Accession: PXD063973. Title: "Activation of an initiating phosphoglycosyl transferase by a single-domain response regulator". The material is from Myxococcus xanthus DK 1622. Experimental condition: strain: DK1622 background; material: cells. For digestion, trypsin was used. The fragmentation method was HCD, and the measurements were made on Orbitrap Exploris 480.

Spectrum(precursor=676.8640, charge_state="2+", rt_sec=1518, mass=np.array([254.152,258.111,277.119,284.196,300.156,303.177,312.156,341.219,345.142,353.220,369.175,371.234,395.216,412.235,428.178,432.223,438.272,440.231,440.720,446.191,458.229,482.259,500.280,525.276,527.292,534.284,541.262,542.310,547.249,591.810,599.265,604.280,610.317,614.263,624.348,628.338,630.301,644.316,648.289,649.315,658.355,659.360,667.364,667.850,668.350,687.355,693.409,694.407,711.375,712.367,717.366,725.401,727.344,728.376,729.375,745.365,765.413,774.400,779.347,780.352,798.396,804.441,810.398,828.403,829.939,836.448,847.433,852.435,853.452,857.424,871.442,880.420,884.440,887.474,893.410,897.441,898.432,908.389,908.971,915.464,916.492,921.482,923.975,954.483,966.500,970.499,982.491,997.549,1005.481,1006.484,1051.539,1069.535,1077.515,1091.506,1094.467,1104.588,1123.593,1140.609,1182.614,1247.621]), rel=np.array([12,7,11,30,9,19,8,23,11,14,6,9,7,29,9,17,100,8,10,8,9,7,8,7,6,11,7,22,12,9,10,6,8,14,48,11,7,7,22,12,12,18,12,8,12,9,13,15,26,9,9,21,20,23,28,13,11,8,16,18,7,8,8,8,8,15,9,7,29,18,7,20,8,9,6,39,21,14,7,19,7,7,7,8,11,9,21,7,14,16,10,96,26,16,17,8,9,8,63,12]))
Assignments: y(3) +KPP = 341.219, y(4) +P = 438.272, y(5) +W = 624.348, y(6) +T = 725.401, y(7) +Q = 853.452, y(8) +E = 982.491, y(9) +S = 1069.535, y(10) +L = 1182.614, y(10)++ = 591.810, b(3) +AVL = 284.196, b(4) +S = 371.234, b(5) +E = 500.280, b(6) +Q = 628.338, b(7) +T = 729.375, b(8) +W = 915.464, b(10) +PK = 1140.609, y(9)-H2O = 1051.539, b(4)-H2O = 353.220, b(5)-H2O = 482.259, b(6)-H2O = 610.317, b(7)-H2O = 711.375, b(8)-H2O = 897.441, b(8)-NH3 = 898.432, b(10)-NH3 = 1123.593, parent-H2O++ = 667.850, parent-NH3++ = 668.350, internal EQ = 258.111, internal SEQ = 345.142, internal WPK = 412.235, internal SEQT = 446.191, internal LSEQ = 458.229
Suggested sequence: AVLSEQTWPKPP, probability 99%
Modifications: none
Chemical formula: C63H97N15O18
Explained intensity: 48%
Backbone bonds with an ion: 9 of 11
From protein: Phosphoribosylformylglycinamidine cyclo-ligase (purM, Q1D8V5)
Location: 266-277
Species: Myxococcus xanthus
Observed mass: 1351.713 Da
Order not fixed by the main ion series: A1-V2